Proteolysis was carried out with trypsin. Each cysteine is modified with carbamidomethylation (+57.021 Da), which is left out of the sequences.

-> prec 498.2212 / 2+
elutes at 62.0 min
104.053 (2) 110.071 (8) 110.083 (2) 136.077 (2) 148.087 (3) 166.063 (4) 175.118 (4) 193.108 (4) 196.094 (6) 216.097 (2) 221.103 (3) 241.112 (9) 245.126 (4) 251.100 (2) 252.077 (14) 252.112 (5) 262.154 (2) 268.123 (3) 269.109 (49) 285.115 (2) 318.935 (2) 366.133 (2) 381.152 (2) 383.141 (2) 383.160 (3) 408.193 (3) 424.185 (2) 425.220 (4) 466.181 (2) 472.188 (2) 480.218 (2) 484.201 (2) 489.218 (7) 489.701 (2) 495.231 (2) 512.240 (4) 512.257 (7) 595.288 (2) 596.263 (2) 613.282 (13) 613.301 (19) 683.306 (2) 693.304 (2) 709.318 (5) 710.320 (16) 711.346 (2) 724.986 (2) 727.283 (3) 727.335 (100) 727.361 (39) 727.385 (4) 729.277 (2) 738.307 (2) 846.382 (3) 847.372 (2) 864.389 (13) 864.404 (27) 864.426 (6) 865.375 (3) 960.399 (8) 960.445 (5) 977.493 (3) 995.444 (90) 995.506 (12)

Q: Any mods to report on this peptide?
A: No modification to report.

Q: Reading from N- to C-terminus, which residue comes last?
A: R (arginine).

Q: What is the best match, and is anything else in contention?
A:
- MHNTSYSR (prob. 0.99)

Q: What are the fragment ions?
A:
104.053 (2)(imm M) 110.071 (8)(imm H) 110.083 (2)(?) 136.077 (2)(imm Y) 148.087 (3)(?) 166.063 (4)(?) 175.118 (4)(y1) 193.108 (4)(?) 196.094 (6)(?) 216.097 (2)(?) 221.103 (3)(?) 241.112 (9)(a2) 245.126 (4)(y2-NH3) 251.100 (2)(b2-H2O) 252.077 (14)(?) 252.112 (5)(internal HN) 262.154 (2)(y2) 268.123 (3)(?) 269.109 (49)(b2) 285.115 (2)(?) 318.935 (2)(?) 366.133 (2)(b3-NH3) 381.152 (2)(?) 383.141 (2)(?) 383.160 (3)(?) 408.193 (3)(y3-NH3) 424.185 (2)(y7-NH3++) 425.220 (4)(y3) 466.181 (2)(b4-H2O) 472.188 (2)(?) 480.218 (2)(?) 484.201 (2)(b4) 489.218 (7)(precursor-H2O++) 489.701 (2)(precursor-NH3++) 495.231 (2)(y4-NH3) 512.240 (4)(y4) 512.257 (7)(?) 595.288 (2)(y5-H2O) 596.263 (2)(y5-NH3) 613.282 (13)(?) 613.301 (19)(y5) 683.306 (2)(?) 693.304 (2)(?) 709.318 (5)(y6-H2O) 710.320 (16)(y6-NH3) 711.346 (2)(?) 724.986 (2)(?) 727.283 (3)(?) 727.335 (100)(y6) 727.361 (39)(?) 727.385 (4)(?) 729.277 (2)(?) 738.307 (2)(?) 846.382 (3)(y7-H2O) 847.372 (2)(y7-NH3) 864.389 (13)(y7) 864.404 (27)(?) 864.426 (6)(?) 865.375 (3)(?) 960.399 (8)(?) 960.445 (5)(?) 977.493 (3)(?) 995.444 (90)(precursor) 995.506 (12)(?)

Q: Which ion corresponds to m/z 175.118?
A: m/z 175.118 is labelled y1, which refers to the last residue (R), charge 1+.

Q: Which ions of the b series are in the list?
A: b2 and b4.

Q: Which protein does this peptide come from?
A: Large ribosomal subunit protein bL20 (rplT, P56045, Helicobacter pylori), residues 70 to 77.

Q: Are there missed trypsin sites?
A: Count: 0.